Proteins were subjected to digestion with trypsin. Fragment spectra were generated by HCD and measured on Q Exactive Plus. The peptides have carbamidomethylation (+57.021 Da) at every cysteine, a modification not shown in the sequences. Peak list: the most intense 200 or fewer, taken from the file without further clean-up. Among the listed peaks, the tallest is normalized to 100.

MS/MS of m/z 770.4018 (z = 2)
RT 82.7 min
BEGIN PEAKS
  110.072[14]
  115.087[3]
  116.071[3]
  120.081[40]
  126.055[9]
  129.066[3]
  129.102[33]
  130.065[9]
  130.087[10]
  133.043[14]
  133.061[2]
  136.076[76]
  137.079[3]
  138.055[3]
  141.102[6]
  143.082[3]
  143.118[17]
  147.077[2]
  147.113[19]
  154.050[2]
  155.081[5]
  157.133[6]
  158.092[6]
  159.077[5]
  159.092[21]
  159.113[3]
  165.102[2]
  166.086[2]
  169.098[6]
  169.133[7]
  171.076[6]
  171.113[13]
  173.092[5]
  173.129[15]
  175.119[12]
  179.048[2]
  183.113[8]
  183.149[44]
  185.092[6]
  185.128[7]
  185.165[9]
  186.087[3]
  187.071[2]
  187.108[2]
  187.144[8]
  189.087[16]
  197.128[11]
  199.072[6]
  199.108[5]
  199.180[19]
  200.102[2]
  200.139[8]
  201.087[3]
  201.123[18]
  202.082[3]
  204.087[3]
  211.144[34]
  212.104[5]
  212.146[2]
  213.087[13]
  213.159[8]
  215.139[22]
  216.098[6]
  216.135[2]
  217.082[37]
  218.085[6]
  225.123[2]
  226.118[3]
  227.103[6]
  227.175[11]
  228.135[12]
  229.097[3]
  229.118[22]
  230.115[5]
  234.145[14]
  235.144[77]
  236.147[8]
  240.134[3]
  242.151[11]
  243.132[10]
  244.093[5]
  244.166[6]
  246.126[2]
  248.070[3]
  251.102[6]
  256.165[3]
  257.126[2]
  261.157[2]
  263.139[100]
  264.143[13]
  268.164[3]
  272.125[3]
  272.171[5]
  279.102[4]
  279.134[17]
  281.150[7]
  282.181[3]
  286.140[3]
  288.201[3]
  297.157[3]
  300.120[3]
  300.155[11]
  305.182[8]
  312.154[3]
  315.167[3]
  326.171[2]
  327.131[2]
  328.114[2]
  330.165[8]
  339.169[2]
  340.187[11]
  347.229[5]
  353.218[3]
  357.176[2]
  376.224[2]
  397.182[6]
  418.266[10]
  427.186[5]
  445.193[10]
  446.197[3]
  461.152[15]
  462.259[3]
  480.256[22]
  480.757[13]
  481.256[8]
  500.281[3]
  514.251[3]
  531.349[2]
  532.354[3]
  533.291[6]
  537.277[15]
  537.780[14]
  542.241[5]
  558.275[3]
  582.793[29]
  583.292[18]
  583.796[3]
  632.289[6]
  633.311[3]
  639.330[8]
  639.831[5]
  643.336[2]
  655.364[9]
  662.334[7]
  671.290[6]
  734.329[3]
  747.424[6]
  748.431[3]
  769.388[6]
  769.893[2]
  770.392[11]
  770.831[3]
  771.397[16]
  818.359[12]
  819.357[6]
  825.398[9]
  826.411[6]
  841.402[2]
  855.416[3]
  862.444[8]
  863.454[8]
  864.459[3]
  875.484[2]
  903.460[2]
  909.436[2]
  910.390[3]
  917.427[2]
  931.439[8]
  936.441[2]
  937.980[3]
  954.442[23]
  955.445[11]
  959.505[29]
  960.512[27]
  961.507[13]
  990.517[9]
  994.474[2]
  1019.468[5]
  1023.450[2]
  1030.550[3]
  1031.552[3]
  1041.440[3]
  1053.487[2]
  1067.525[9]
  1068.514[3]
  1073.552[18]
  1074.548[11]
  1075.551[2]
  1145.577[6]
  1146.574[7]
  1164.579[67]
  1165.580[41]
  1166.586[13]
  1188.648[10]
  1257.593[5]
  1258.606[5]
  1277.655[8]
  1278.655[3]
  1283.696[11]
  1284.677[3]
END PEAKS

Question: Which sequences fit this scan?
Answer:
* YVIPIEYEADLSK [0.99]

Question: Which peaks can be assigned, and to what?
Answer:
y_1-H2O+	129.102
y_1-NH3+	130.087
imm. Y	136.076
imm. Y isotope	137.079
y_1+	147.113
y_2-H2O+	216.135
y_2+	234.145
a_2+	235.144
a_2+ isotope	236.147
b_2+	263.139
b_2+ isotope	264.143
internal ADL	300.155
internal PIE	340.187
y_3+	347.229
b_3+	376.224
y_4+	462.259
y_5+	533.291
y_10++	582.793
y_10++ isotope	583.292
y_10++ 2nd isotope	583.796
internal PIEYE	632.289
y_11++	639.330
y_11++ isotope	639.831
y_6+	662.334
y_7+	825.398
y_8+	954.442
y_8+ isotope	955.445
y_9+	1067.525
y_10-H2O+	1146.574
y_10+	1164.579
y_10+ isotope	1165.580
y_10+ 2nd isotope	1166.586
y_11+	1277.655
y_11+ isotope	1278.655

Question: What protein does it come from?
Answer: Uncharacterized protein (GL50803_008512, A8BBA1, Giardia intestinalis), residues 416 to 428.

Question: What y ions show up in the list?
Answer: y1, y2, y3, y4, y5, y6, y7, y8, y9, y10 and y11.

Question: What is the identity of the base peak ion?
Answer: m/z: 263.139 | Ion: b_2+ | Description: the first 2 residues (YV), charge 1+

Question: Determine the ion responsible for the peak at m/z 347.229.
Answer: For m/z 347.229, the assignment is y_3+: the last 3 residues (LSK), charge 1+.